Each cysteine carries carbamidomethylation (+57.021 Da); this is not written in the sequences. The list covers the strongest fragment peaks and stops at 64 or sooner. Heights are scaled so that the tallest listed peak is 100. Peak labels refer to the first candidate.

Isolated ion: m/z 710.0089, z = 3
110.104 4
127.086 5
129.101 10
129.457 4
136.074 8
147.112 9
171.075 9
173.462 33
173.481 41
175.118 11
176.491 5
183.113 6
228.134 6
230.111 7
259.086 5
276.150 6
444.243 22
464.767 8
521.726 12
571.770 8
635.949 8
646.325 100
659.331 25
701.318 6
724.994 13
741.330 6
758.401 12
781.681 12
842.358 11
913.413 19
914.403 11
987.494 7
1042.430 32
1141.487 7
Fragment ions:
147.11,y1
276.15,y2
444.24,y4
659.33,y7
758.40,y8
987.49,y10
842.36,b8
913.41,b9
1042.43,b10
521.73,b10(2+)
1141.49,b11
129.10,y1-H2O
230.11,internal-SAA
First choice: RPEEDGSAAEVTQVGSAPAEK
Confidence: 90%
Theoretical neutral mass: 2127.0080 Da; Explained intensity: 37%; Backbone bonds with an ion: 9 of 20; Observed mass: 2127.005 Da; Order taken from the database: R1-A8, T12-Q13, G15-A17, P18-A19

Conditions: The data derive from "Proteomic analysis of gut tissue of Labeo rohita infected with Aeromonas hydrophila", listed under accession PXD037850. The sample analysed here came from Labeo rohita. Sample details: material: intestine tissue; treatment: vehicle (PBS injection); time: 48 hours post infection. The sample was digested using trypsin. Mass spectrometer Orbitrap Fusion, fragmentation HCD.